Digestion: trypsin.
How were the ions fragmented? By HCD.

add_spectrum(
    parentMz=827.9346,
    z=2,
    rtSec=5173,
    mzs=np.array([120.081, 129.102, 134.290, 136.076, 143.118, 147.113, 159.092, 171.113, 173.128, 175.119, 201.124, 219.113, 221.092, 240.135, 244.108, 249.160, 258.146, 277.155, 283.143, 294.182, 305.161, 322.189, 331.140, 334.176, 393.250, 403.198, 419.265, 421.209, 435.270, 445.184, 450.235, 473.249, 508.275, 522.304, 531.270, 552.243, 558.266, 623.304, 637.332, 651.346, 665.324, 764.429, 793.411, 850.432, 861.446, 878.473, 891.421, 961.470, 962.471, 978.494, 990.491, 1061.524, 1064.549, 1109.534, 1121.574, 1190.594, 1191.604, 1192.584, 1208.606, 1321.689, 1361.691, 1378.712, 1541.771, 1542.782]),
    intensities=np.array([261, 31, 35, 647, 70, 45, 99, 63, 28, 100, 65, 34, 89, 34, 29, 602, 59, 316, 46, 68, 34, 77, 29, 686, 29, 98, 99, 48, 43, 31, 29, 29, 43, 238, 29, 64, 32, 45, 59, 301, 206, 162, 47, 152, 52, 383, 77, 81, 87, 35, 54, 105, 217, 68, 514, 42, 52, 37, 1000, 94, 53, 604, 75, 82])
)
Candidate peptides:
#1 IYGLSGWNIESLFR - near certain
Calculated monoisotopic mass: 1653.8515 Da
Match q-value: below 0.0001
Measured neutral mass: 1653.855 Da
Peak annotations:
120.08 → immonium F
136.08 → immonium Y
143.12 → internal GL-CO
159.09 → immonium W
171.11 → internal GL
173.13 → internal LS-CO
175.12 → y1
201.12 → internal LS
221.09 → internal YG
240.14 → internal GLS-H2O
244.11 → internal GW
249.16 → a2
258.15 → internal GLS
277.16 → b2
305.16 → y2-NH3
322.19 → y2
331.14 → internal SGW
334.18 → b3
421.21 → internal YGLS
435.27 → y3
445.18 → internal SGWN
522.30 → y4
651.35 → y5
764.43 → y6
861.45 → y7-NH3
878.47 → y7
1064.55 → y8
1121.57 → y9
1190.59 → y10-H2O
1191.60 → y10-H2O isotope
1208.61 → y10
1321.69 → y11
1361.69 → y12-NH3
1378.71 → y12
1541.77 → y13
1542.78 → y13 isotope
Probable second peptide in the scan: GELDHLPEVAFYMQGGIDDVFK (3+, m/z 827.40): y1 147.11, y2 294.18, y3 393.25, y4 508.28, b5 552.24, y5 623.30, b6 665.32, y7 793.41, y8 850.43, b8 891.42, y9 978.49, b9 990.49, b10 1061.52, y10 1109.53